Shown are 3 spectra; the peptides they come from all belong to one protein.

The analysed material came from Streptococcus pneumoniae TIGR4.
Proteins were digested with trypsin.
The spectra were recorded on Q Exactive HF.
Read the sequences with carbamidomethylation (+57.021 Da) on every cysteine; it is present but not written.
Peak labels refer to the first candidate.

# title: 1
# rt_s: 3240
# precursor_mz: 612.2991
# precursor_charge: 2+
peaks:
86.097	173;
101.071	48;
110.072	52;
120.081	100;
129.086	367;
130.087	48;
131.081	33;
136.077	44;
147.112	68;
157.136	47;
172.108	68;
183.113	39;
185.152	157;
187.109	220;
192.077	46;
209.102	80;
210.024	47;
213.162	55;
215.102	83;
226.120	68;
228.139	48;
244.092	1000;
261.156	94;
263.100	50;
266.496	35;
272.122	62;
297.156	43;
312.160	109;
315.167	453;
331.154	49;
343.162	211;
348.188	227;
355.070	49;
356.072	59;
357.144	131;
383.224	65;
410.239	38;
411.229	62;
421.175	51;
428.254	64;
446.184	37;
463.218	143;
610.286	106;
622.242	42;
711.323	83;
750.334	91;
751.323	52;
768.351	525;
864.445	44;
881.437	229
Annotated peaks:
147.112  y1 +K
261.156  y2 +N
348.188  y3 +S
463.218  y4 +D
610.286  y5 +F
711.323  y6 +T
768.351  y7 +G
881.437  y8 +L
244.092  b3 +AGD
343.162  b4 +V
130.087  y1-NH3
446.184  y4-NH3
750.334  y7-H2O
751.323  y7-NH3
101.071  a2
315.167  a4
187.109  int(DV-CO)
213.162  int(VL)
215.102  int(DV)
263.100  int(FD)
272.122  int(GDV)
421.175  int(GTFD)
86.097  imm(L/I)
120.081  imm(F)
Likeliest peptide: AGDVLGTFDSNK - 0.99

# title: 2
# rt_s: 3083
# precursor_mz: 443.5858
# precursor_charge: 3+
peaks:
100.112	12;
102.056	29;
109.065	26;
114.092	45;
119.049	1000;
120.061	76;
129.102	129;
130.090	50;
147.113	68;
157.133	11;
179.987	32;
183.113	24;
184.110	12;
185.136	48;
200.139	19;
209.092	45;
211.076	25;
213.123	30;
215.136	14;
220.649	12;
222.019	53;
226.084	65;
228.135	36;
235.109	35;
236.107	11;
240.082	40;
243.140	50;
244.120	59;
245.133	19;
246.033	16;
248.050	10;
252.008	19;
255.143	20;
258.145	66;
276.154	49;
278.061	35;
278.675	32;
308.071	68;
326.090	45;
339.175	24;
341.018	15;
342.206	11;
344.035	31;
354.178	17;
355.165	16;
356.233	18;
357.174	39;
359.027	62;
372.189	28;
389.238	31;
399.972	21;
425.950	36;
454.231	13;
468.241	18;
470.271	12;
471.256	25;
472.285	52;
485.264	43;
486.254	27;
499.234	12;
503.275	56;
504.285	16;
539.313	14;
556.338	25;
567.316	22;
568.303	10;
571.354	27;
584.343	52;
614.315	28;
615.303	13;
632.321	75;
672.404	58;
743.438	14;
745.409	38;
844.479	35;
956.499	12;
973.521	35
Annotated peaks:
147.113  y1 +K
276.154  y2 +E
389.238  y3 +L
503.275  y4 +N
632.321  y5 +E
745.409  y6 +I
844.479  y7 +V
973.521  y8 +E
228.135  b2 +IN
356.233  b3 +K
485.264  b4 +E
243.140  b4++
584.343  b5 +V
129.102  y1-H2O
258.145  y2-H2O
486.254  y4-NH3
614.315  y5-H2O
615.303  y5-NH3
956.499  y8-NH3
468.241  b4-NH3
567.316  b5-NH3
200.139  a2
354.178  int(NKE-H2O)
357.174  int(IEN)
372.189  int(NKE)
471.256  int(NKEV)
102.056  imm(E)
Likeliest peptide: INKEVIENLEK - 0.99

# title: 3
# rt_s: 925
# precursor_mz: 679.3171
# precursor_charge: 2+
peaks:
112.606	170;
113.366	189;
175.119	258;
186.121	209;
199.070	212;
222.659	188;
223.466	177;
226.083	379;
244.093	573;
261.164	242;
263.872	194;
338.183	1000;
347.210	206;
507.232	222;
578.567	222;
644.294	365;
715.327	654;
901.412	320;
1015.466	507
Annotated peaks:
175.119  y1 +R
347.210  y3 +AT
507.232  y4 +C
644.294  y5 +H
715.327  y6 +A
1015.466  y9 +NSV
244.093  b2 +EN
226.083  b2-H2O
Likeliest peptide: ENVNSVAHCATR - 0.99

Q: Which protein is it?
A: PTS system sucrose-specific EIIBCA component (SP_1722, A0A0H2UR65).

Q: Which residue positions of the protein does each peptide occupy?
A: ENVNSVAHCATR (18-29), INKEVIENLEK (40-50), AGDVLGTFDSNK (574-585).

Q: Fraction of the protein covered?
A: Sequence coverage is 6% (35 of 627 residues).